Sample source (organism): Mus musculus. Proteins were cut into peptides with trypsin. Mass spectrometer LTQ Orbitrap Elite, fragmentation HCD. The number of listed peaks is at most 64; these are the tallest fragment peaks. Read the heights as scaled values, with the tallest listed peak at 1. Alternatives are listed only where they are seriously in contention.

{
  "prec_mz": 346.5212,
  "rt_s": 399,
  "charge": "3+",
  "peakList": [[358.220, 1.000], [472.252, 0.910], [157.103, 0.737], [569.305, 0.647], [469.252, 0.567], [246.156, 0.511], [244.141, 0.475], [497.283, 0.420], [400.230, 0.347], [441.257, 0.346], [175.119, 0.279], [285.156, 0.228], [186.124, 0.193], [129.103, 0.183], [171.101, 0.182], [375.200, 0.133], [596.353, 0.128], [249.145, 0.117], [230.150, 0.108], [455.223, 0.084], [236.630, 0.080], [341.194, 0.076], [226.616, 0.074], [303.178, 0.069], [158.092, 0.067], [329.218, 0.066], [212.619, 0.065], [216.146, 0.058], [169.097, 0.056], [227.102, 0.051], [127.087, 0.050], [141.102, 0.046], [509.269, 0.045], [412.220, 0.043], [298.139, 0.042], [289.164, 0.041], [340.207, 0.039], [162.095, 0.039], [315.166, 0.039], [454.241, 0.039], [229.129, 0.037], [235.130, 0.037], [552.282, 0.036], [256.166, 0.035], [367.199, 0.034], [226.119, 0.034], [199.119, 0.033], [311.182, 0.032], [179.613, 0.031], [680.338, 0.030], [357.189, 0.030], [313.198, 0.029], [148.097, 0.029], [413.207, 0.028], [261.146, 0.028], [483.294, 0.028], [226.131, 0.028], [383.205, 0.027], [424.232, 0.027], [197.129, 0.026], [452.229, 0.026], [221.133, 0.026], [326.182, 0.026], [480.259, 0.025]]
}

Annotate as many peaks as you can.
- y1, 175.119
- y2, 246.156
- y3, 375.200
- y4, 472.252
- y4^2, 236.630
- y5, 569.305
- y5^2, 285.156
- b2, 244.141
- b3, 341.194
- b3^2, 171.101
- b4, 469.252
- b4^2, 235.130
- y1-NH3, 158.092
- y2-NH3, 229.129
- y3-H2O, 357.189
- y4-H2O, 454.241
- y4-NH3, 455.223
- y5-NH3, 552.282
- y6-NH3, 680.338
- b2-H2O, 226.131
- b3-H2O^2, 162.095
- b4-NH3, 452.229
- b4-NH3^2, 226.616
- a2, 216.146
- a3, 313.198
- a4, 441.257
- internal-PQ, 226.119
- internal-PE, 227.102
- internal-PEA, 298.139

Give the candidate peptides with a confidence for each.
RSPQPPEAR
Match probability: 0.99

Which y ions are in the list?
y1, y2, y3, y4 and y5.

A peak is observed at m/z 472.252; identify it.
m/z 472.252 is y4: the last 4 residues (PEAR), charge 1+.

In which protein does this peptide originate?
Insulin-like 3 (Insl3, O09107), residues 17 to 25.